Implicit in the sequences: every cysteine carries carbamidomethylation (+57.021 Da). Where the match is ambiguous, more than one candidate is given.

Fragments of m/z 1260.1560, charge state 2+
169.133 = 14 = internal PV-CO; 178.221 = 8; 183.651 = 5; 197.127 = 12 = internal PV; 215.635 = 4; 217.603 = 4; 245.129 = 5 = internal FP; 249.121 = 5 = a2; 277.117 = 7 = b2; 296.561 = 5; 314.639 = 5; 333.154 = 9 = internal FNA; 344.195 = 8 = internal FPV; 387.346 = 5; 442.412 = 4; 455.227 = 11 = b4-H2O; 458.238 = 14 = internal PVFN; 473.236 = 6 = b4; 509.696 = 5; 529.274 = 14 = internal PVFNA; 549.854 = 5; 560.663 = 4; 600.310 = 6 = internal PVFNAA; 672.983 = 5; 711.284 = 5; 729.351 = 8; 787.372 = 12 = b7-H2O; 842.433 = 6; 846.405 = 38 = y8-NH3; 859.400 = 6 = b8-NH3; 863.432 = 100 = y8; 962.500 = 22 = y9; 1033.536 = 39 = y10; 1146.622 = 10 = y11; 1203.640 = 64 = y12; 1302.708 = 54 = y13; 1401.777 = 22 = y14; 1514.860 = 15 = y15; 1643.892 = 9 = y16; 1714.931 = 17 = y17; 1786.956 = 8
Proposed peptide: EFPVFNAAELVVGIAVPGAGNYTR[Dimethyl], favoured, 80%

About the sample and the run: The sample analysed here came from Flavobacterium johnsoniae UW101. Experimental condition: strain: UW101; material: soluble fraction; extract: SDS-PAGE gel bands, trypsin digest. The peptides result from digestion with trypsin. Spectra from Orbitrap Fusion Lumos.